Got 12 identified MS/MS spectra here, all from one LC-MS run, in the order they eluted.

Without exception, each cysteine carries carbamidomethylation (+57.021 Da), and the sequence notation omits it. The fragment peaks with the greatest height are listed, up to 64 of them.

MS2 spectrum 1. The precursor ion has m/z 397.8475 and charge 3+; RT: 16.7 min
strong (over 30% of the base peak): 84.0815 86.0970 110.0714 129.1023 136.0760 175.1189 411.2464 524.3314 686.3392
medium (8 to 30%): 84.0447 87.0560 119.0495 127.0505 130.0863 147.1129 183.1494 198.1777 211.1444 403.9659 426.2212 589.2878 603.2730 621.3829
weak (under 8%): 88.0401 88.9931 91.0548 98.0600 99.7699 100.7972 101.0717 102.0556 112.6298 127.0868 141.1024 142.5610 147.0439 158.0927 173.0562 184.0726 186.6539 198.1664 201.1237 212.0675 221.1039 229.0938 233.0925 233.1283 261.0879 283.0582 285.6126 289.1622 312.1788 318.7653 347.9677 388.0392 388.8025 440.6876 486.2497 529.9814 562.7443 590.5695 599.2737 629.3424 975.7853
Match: YNNNPYHNR
Assignment confidence: 99%
Other candidates: none
Modifications: none | Molecular formula: C51H70N18O16 | Precursor error: -0.9 ppm
Annotated peaks: y1 = 175.12, y2 = 289.16, y3 = 426.22, y4 = 589.29, y5 = 686.34, y1-NH3 = 158.09, b2-NH3 = 261.09, immonium N = 87.06, immonium H = 110.07, immonium Y = 136.08

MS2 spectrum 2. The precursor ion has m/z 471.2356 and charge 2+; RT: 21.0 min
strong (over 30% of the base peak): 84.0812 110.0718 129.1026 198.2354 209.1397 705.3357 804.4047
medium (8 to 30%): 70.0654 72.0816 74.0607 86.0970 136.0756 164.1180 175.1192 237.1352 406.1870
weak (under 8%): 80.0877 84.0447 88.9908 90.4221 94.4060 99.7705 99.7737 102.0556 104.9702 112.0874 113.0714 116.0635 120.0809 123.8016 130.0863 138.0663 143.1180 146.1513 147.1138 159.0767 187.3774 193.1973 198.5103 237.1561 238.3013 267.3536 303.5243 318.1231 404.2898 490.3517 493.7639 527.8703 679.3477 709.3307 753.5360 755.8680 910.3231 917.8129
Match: HVGLEACR
Assignment confidence: 98%
Other candidates: none
Modifications: only the fixed ones | Molecular formula: C38H64N14O12S | Precursor error: +1.9 ppm
Annotated peaks: y1 = 175.12, y3 = 406.19, y6 = 705.34, y7 = 804.40, b2 = 237.14, y2-NH3 = 318.12, a2 = 209.14, immonium V = 72.08, immonium E-H2O = 84.04, immonium L/I = 86.10, immonium E = 102.06, immonium H = 110.07, immonium R-NH3 = 112.09

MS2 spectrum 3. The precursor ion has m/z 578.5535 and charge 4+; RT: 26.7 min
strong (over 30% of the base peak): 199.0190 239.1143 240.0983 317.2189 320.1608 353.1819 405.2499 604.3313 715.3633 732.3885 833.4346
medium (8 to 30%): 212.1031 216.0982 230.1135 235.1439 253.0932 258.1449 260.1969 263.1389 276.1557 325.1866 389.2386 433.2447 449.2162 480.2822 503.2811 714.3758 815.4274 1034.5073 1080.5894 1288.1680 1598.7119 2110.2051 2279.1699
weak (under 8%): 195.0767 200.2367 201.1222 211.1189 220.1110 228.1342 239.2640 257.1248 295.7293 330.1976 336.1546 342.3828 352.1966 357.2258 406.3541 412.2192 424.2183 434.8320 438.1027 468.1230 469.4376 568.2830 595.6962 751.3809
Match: QQIASSKPVHDTSVTQTNIEK
Assignment confidence: 90%
Other candidates: none
Modifications: none | Molecular formula: C97H163N29O36 | Precursor error: +1.4 ppm
Annotated peaks: y2 = 276.16, y3 = 389.24, y4 = 503.28, y5 = 604.33, y6 = 732.39, y7 = 833.43, b2 = 257.12, y2-H2O = 258.14, y6-H2O = 714.38, y6-NH3 = 715.36, y7-H2O = 815.43, b2-H2O = 239.11, b2-NH3 = 240.10, b3-H2O = 352.20, b3-NH3 = 353.18, b4-NH3 = 424.22, b8-NH3++ = 412.22, internal VT = 201.12, internal TQ-H2O = 212.10, internal TN = 216.10, internal NI = 228.13, internal TQ = 230.11, internal HD = 253.09, internal PVHD = 449.22

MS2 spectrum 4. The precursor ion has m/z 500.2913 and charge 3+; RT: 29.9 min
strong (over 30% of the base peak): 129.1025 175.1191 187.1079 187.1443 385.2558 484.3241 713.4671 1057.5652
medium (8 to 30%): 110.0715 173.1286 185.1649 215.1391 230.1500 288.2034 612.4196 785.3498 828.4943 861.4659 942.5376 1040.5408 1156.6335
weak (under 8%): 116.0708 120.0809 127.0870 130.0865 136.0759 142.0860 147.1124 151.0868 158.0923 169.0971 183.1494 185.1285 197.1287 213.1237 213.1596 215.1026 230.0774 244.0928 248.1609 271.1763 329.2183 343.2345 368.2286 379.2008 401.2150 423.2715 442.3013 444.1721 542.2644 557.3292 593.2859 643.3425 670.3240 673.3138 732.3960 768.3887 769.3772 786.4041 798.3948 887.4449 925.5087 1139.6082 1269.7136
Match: KTLVDNDTKVPLR
Assignment confidence: 99%
Other candidates: none
Modifications: none | Molecular formula: C65H115N19O21 | Precursor error: +0.4 ppm
Annotated peaks: y1 = 175.12, y2 = 288.20, y3 = 385.26, y4 = 484.32, y5 = 612.42, y6 = 713.47, y7 = 828.49, y8 = 942.54, y9 = 1057.57, y10 = 1156.63, y11 = 1269.71, b2 = 230.15, b3 = 343.23, b4 = 442.30, b5 = 557.33, b7 = 786.40, b8 = 887.44, y1-NH3 = 158.09, y2-NH3 = 271.18, y3-NH3 = 368.23, y8-NH3 = 925.51, y9-NH3 = 1040.54, y10-NH3 = 1139.61, b2-NH3 = 213.12, b7-H2O = 768.39, b7-NH3 = 769.38, internal LV-CO = 185.16, internal VD-CO = 187.11, internal TL-CO = 187.14, internal VP = 197.13, internal LV = 213.16, internal VD = 215.10, internal TL = 215.14, internal DN = 230.08, internal TKV = 329.22, internal VDND = 444.17

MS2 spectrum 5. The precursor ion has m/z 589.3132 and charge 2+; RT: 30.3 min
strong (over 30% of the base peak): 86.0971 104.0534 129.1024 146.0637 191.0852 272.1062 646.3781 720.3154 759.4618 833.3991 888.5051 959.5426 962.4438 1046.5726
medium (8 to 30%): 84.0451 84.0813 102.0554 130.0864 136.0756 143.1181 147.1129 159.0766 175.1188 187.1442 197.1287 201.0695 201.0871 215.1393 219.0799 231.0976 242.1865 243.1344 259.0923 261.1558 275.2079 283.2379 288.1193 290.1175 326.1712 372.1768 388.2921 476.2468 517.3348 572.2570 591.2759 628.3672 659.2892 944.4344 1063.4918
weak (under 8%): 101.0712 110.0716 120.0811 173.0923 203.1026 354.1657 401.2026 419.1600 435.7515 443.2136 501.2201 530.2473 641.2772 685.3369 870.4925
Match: MSAEIEELKK
Assignment confidence: 99%
Other candidates: none
Modifications: none | Molecular formula: C50H88N12O18S | Precursor error: +4.9 ppm
Annotated peaks: y1 = 147.11, y2 = 275.21, y3 = 388.29, y4 = 517.33, y5 = 646.38, y6 = 759.46, y7 = 888.51, y8 = 959.54, y9 = 1046.57, b2 = 219.08, b3 = 290.12, b4 = 419.16, y1-H2O = 129.10, y1-NH3 = 130.09, y5-H2O = 628.37, y7-H2O = 870.49, y7-H2O++ = 435.75, b2-H2O = 201.07, b3-H2O = 272.11, a2 = 191.09, internal SA = 159.08, internal AE-CO = 173.09, internal AE = 201.09, internal EE-CO = 231.10, internal LK = 242.19, internal EI = 243.13, internal EE = 259.09, internal SAE = 288.12, internal EIE-H2O = 354.17, internal EIE = 372.18, internal SAEI = 401.20, internal AEIE = 443.21, internal EIEE = 501.22, immonium E-H2O = 84.05, immonium K-NH3 = 84.08, immonium L/I = 86.10, immonium E = 102.06, immonium M = 104.05
Likely interfering peptide: ITELEDTAER (2+), giving y1 = 175.12, b2 = 215.14, y4 = 476.25, y5 = 591.28, y6 = 720.32, y7 = 833.40, y8 = 962.44, y9 = 1063.49

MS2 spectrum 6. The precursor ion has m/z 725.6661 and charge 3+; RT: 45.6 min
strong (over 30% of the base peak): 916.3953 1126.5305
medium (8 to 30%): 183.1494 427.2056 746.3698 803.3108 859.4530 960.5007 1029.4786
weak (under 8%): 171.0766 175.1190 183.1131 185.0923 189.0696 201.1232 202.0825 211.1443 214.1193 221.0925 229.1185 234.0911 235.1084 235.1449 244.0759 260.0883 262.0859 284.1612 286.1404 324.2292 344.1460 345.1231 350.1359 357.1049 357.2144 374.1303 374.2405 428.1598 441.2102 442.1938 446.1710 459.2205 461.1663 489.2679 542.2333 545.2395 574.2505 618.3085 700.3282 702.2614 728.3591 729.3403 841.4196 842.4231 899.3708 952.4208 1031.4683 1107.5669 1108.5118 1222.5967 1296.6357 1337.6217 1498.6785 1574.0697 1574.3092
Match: CTTTVNSDGLPILTCDHDR
Assignment confidence: 99%
Other candidates: none
Modifications: only the fixed ones | Molecular formula: C87H143N27O34S2 | Precursor error: +1.5 ppm
Annotated peaks: y1 = 175.12, y3 = 427.21, y4 = 542.23, y5 = 702.26, y6 = 803.31, y7 = 916.40, y8 = 1029.48, y9 = 1126.53, y11 = 1296.64, b2 = 262.09, y7-NH3 = 899.37, y9-H2O = 1108.51, y10-NH3 = 1222.60, b2-H2O = 244.08, b3-H2O = 345.12, b4-H2O = 446.17, b5-H2O = 545.24, a2 = 234.09, internal TV-H2O = 183.11, internal LP-CO = 183.15, internal TV = 201.12, internal NS = 202.08, internal LP = 211.14, internal VN = 214.12, internal SDG = 260.09, internal DGL = 286.14, internal LPI = 324.23, internal NSDG = 374.13
Likely interfering peptide: IDDFTIQEDQVK (2+), giving b2 = 229.12, b3 = 344.15, y3 = 374.24, y4 = 489.27, y5 = 618.31, y6 = 746.37, y7 = 859.45, y8 = 960.50, y9 = 1107.57, y11 = 1337.62

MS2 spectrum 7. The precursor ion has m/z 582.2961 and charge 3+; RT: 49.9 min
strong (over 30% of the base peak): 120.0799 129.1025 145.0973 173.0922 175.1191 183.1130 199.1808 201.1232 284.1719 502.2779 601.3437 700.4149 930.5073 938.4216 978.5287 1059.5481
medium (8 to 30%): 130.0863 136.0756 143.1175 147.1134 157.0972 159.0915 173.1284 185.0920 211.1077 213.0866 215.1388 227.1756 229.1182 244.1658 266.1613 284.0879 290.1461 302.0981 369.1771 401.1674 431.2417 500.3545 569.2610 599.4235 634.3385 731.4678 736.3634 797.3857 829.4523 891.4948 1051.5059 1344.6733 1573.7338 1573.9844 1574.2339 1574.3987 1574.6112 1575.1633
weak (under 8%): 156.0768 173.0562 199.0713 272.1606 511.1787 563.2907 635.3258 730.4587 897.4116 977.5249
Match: TAVEGDIETEVVAFHK
Assignment confidence: 99%
Other candidates: none
Modifications: none | Molecular formula: C77H121N19O27 | Precursor error: -0.8 ppm
Annotated peaks: y1 = 147.11, y2 = 284.17, y3 = 431.24, y4 = 502.28, y5 = 601.34, y6 = 700.41, y7 = 829.45, y8 = 930.51, y9 = 1059.55, y12 = 1344.67, b2 = 173.09, b3 = 272.16, y1-H2O = 129.10, y1-NH3 = 130.09, y2-H2O = 266.16, y11-H2O++ = 635.33, a2 = 145.10, a3 = 244.17, internal EGD-H2O = 284.09, internal EGD = 302.10, internal VEGD = 401.17, immonium F = 120.08

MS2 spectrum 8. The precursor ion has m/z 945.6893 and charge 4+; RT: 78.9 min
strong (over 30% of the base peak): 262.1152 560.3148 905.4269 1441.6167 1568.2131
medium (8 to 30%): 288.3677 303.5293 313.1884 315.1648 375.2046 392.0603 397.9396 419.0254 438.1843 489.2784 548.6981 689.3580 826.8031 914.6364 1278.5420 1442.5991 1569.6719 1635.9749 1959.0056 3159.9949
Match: FNLQAQLTSLQM[Oxidation]DYDNLQAKYDEESEEASNLR
Assignment confidence: 90%
Other candidates: none
Modifications: oxidation on M12 | Molecular formula: C160H247N43O61S | Precursor error: +0.3 ppm
Annotated peaks: y4 = 489.28, y5 = 560.31, y6 = 689.36, y8 = 905.43, y11 = 1278.54, y12 = 1441.62, y13 = 1569.67, b2 = 262.12, b3 = 375.20, internal LQA = 313.19, internal SNL = 315.16

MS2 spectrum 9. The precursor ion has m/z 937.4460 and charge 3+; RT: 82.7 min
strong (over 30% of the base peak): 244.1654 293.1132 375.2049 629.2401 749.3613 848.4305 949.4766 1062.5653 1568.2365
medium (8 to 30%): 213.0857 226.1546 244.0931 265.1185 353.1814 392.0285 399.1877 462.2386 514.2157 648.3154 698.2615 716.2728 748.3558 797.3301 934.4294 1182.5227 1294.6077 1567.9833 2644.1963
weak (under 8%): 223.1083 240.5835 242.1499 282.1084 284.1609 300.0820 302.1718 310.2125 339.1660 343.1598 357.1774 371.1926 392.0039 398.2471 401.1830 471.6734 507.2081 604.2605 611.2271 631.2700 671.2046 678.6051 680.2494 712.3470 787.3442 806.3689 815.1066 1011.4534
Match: YELQDVWPDSVDDSVITVTWSMPK
Assignment confidence: 90%
Other candidates: none
Modifications: none | Molecular formula: C127H188N28O42S | Precursor error: +0.2 ppm
Annotated peaks: y2 = 244.17, y3 = 375.20, y4 = 462.24, y5 = 648.32, y6 = 749.36, y7 = 848.43, y8 = 949.48, y9 = 1062.57, b2 = 293.11, b6 = 748.36, b7 = 934.43, y2-H2O = 226.15, y4-NH3++ = 223.11, b5-H2O = 631.27, a2 = 265.12, internal PD = 213.09, internal LQ = 242.15, internal QD = 244.09, internal TVT-H2O = 284.16, internal TVT = 302.17, internal QDV = 343.16, internal ELQ-H2O = 353.18, internal LQD = 357.18, internal ELQ = 371.19, internal PDSV = 399.19, internal DVW = 401.18, internal PDSVD = 514.22, internal PDSVDD = 629.24

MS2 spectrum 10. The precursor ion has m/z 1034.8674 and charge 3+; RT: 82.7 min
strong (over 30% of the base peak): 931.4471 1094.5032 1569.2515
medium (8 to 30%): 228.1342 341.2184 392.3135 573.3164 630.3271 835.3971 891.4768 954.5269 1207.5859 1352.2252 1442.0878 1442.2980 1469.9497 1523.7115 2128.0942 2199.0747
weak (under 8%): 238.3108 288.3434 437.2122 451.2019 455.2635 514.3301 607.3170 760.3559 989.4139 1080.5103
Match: LNLNPSTTLPDLTTVDSLIYPTCPPGFR
Assignment confidence: 90%
Other candidates: none
Modifications: only the fixed ones | Molecular formula: C139H220N34O44S | Precursor error: +1.9 ppm
Annotated peaks: y5 = 573.32, y8 = 931.45, y9 = 1094.50, y10 = 1207.59, b2 = 228.13, b3 = 341.22, b4 = 455.26, b9 = 954.53

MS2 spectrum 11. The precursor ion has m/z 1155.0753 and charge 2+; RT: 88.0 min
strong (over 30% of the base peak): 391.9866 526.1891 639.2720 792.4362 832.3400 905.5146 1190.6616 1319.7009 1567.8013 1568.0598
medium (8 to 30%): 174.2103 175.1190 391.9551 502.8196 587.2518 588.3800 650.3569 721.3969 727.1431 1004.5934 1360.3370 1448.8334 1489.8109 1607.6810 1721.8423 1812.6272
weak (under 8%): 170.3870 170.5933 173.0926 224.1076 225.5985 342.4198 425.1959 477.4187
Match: SGLSEDSGSGLEWVLAAVNYVR
Assignment confidence: 90%
Other candidates: none
Modifications: none | Molecular formula: C101H157N27O35 | Precursor error: +1.1 ppm
Annotated peaks: y1 = 175.12, y5 = 650.36, y6 = 721.40, y7 = 792.44, y8 = 905.51, y9 = 1004.59, y10 = 1190.66, y11 = 1319.70, y13 = 1489.81

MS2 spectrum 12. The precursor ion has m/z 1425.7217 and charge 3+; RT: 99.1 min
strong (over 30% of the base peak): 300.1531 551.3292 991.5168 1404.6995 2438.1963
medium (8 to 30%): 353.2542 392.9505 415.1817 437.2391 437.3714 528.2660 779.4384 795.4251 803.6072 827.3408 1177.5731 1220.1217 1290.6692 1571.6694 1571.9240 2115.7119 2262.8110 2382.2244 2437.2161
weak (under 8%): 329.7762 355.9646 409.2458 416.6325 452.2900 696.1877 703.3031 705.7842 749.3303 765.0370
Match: IADLDPLGILSADLDDSIPPELSLSFYNLGEPDLDKTFR
Assignment confidence: 90%
Other candidates: none
Modifications: none | Molecular formula: C193H300N44O65 | Precursor error: -2.1 ppm
Annotated peaks: y4 = 551.33, y6 = 779.44, y8 = 991.52, y10 = 1177.57, y11 = 1290.67, y12 = 1404.70, y21 = 2438.20, b3 = 300.15, b5 = 528.27, b8 = 795.43, internal ADLD = 415.18, internal IPPE = 437.24

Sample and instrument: The analysed material came from Schistosoma mansoni. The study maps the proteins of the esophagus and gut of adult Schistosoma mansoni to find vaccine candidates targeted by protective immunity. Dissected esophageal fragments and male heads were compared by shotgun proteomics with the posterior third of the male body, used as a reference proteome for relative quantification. The sample: material: esophageal fragment; time: adult, 45 days after mouse infection. The digesting enzyme was trypsin.